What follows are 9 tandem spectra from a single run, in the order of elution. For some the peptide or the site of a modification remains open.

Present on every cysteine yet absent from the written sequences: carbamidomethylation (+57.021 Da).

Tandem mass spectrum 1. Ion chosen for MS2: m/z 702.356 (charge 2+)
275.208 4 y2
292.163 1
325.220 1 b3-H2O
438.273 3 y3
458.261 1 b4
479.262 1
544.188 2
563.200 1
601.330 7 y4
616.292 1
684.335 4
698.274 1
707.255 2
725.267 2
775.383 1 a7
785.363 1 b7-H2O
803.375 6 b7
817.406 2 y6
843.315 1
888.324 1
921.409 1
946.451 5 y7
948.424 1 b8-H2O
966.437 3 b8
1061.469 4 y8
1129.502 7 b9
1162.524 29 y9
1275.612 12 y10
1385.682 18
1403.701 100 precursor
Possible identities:
1. KITDETDYYKK [secure]
Formula: C63H98N14O22 | Bond coverage: 8 of 10 | Order not shown by the fragments: T6-D7

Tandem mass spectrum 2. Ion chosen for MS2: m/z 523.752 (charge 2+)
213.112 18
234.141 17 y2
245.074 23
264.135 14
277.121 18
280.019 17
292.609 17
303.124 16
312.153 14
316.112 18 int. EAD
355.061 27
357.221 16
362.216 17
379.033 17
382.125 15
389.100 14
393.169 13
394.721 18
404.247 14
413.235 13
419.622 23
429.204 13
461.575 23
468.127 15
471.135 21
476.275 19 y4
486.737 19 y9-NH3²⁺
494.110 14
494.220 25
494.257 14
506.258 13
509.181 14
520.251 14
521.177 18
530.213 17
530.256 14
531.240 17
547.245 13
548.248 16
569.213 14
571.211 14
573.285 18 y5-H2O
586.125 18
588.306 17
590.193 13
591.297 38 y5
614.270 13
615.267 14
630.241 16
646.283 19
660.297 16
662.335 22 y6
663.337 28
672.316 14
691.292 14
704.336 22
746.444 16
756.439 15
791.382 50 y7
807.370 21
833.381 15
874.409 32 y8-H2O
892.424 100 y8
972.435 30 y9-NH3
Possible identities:
1. GPTEADELSK [secure]
Formula: C43H71N11O19 | Bond coverage: 6 of 9 | Order not shown by the fragments: G1-P2, E7-L8, S9-K10

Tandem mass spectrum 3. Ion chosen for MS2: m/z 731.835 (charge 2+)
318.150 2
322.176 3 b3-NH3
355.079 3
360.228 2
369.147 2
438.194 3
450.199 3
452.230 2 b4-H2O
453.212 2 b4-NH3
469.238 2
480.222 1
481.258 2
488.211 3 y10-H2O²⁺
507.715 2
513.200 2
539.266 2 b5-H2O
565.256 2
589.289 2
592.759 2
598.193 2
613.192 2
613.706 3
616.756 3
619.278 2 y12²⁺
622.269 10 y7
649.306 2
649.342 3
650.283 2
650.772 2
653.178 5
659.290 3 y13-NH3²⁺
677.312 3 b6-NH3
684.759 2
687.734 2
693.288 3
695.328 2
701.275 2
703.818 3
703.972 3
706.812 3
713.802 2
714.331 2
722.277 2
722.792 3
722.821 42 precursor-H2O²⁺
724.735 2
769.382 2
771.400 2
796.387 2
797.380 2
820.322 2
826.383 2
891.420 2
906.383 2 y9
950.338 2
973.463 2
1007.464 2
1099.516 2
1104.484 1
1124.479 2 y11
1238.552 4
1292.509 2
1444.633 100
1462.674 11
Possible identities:
1. QPIMSHFGGGGCSK [probable]
Formula: C61H95N19O19S2 | Bond coverage: 4 of 13 | Order not shown by the fragments: Q1-P2, M4-S5, H6-F7, G8-K14

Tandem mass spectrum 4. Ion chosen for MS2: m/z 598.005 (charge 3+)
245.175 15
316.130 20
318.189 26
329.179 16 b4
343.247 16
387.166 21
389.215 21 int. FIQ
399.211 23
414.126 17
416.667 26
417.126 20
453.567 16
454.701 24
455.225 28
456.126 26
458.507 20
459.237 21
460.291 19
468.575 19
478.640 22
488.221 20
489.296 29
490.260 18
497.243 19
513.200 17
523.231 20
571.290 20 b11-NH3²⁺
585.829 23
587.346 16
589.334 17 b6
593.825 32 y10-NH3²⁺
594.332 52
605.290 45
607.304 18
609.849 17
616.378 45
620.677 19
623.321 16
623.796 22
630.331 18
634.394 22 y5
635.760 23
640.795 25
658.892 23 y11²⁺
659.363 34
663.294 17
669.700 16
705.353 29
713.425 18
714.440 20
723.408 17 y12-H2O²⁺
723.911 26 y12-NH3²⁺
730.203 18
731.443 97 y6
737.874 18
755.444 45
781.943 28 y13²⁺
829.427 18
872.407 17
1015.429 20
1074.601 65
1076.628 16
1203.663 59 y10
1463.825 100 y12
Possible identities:
1. GTAVFIQTDKPVYKPK [probable]
Formula: C84H134N20O23 | Bond coverage: 6 of 15 | Order not shown by the fragments: G1-A3, Q7-K10, V12-K16

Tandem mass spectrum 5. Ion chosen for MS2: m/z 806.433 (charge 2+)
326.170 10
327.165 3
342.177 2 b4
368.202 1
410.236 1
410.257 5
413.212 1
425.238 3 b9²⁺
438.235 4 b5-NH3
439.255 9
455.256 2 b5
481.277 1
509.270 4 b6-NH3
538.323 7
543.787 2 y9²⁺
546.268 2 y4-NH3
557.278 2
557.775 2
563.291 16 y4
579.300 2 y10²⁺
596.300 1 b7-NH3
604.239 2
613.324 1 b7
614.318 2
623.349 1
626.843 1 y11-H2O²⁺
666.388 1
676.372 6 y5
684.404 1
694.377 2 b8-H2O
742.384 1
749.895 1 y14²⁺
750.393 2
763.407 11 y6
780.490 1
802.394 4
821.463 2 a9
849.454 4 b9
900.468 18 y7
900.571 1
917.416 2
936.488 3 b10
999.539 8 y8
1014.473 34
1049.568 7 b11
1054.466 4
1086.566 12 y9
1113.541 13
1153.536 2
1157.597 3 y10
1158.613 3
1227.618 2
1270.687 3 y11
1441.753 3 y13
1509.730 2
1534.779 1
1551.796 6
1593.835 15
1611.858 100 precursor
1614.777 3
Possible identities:
1. LGGNLASVHSLPQYR [secure]
Formula: C71H114N22O21 | Bond coverage: 10 of 14 | Order not shown by the fragments: G3-N4, P12-R15

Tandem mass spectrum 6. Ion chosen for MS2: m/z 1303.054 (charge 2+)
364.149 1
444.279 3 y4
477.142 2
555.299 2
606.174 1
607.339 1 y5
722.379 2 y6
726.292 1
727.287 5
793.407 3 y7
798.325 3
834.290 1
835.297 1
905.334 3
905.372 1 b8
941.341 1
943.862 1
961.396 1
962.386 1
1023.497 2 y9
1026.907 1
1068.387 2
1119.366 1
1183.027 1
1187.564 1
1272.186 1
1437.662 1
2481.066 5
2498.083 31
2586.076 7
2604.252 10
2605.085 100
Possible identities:
1. GCKEEETAYTSYYTEADYPVTK [probable]
Formula: C114H165N25O43S | Bond coverage: 6 of 21 | Order not shown by the fragments: G1-A8, Y9-Y13, T14-E15, P19-K22

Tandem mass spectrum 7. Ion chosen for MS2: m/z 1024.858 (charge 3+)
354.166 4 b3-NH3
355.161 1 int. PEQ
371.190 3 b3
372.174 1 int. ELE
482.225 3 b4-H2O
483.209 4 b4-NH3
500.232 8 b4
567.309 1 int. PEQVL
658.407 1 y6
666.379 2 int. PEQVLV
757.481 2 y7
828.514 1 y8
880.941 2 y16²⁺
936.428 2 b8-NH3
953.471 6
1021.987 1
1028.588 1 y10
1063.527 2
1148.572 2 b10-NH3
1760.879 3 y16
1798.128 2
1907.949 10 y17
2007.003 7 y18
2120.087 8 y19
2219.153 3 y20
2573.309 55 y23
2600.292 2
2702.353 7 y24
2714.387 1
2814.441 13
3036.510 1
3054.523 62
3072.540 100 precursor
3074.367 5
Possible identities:
1. QELEPEQVLVFCDDKDVEAAVDLALVK [probable]
Formula: C135H218N32O47S | Bond coverage: 11 of 26 | Order not shown by the fragments: Q1-L3, P5-Q7, C12-V17, E18-A19, D22-K27

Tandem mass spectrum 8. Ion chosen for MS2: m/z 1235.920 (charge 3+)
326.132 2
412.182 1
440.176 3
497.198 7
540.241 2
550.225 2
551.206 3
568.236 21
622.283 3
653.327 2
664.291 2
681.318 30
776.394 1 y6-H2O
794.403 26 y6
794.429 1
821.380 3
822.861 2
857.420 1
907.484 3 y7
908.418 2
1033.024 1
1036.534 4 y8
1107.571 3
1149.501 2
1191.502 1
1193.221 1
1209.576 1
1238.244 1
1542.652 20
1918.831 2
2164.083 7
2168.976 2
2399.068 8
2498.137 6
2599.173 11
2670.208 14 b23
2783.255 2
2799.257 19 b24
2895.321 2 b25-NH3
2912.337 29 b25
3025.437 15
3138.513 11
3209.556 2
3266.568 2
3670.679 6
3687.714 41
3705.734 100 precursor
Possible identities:
1. DPEVSFM(ox)LHCDPLQALGEHQIHVEISDRFNR [uncertain]

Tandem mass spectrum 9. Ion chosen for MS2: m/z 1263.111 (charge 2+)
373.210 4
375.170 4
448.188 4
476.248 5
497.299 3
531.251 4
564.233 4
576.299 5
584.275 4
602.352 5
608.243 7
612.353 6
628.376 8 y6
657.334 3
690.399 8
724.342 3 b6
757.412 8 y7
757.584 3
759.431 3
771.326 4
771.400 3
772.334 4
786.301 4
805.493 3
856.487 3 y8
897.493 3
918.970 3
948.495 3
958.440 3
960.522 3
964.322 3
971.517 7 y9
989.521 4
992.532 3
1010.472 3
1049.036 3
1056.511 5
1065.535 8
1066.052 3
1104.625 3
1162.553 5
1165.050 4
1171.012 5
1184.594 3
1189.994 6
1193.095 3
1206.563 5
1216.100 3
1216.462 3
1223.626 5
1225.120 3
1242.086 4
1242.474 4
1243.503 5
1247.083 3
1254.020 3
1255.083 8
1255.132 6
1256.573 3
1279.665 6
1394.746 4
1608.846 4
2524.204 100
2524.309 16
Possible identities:
1. SYFPQTWMWDIVDVEPSGLVR [probable]
Formula: C118H169N27O33S | Bond coverage: 5 of 20 | Order not shown by the fragments: S1-T6, W7-V12, P16-R21

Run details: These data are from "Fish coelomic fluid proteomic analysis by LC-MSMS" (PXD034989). Proteins were digested with trypsin. Recorded on timsTOF Pro.